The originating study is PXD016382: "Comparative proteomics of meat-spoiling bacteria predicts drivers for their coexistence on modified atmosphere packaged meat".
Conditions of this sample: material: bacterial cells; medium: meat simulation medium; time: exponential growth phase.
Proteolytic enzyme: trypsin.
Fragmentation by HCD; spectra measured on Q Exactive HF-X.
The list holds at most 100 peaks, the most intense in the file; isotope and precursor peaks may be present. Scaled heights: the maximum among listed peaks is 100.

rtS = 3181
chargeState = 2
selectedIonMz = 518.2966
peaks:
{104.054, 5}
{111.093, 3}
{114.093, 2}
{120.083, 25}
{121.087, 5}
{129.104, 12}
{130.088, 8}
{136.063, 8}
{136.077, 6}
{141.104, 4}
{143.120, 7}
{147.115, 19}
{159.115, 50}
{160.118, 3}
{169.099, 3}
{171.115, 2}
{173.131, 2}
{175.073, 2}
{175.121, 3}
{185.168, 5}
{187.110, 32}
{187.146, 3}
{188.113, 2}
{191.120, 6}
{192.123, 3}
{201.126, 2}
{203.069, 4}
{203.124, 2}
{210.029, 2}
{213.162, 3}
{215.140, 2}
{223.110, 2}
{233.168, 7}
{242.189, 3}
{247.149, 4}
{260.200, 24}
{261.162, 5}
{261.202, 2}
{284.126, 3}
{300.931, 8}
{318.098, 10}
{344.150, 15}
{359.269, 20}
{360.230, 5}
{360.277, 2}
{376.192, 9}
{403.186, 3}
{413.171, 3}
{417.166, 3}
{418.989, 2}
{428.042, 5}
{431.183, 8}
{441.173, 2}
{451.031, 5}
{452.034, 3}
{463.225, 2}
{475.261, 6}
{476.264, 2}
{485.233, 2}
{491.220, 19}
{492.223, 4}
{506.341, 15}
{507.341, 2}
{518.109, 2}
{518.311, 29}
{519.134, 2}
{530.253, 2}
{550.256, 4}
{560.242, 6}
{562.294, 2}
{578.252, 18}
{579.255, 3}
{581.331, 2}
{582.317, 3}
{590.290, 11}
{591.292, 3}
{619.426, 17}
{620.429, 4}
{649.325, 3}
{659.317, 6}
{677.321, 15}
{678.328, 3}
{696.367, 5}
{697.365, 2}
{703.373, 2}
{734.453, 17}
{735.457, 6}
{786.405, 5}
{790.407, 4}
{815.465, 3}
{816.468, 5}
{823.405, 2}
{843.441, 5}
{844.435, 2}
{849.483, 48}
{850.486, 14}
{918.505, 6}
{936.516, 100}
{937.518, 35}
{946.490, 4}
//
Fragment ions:
Imm-F 120.083
Imm-F+i 121.087
y1-H2O 129.104
y1-NH3 130.088
y1 147.115
a2 159.115
a2+i 160.118
b2-H2O 169.099
internal SD-CO 175.073
internal VL-CO 185.168
b2 187.110
b2+i 188.113
internal SD 203.069
internal VL 213.162
internal LF-CO 233.168
y2-H2O 242.189
internal FV 247.149
y2 260.200
internal LF 261.162
y2+i 261.202
b3-H2O 284.126
internal SDD 318.098
internal DDL 344.150
y3 359.269
internal LFV 360.230
internal DLF 376.192
b4 417.166
internal SDDL 431.183
internal DLFV 475.261
internal DLFV+i 476.264
internal DDLF 491.220
internal DDLF+i 492.223
y4 506.341
y4+i 507.341
b5 530.253
y5 619.426
y5+i 620.429
a6 649.325
b6-H2O 659.317
b6 677.321
b6+i 678.328
y6 734.453
y6+i 735.457
y7 849.483
y7+i 850.486
y8-H2O 918.505
y8 936.516
y8+i 937.518
Candidate: VSDDLFVLK (99%)
Precursor error: +13.3 ppm; Explained intensity: 73%; Bonds covered: 8 of 8; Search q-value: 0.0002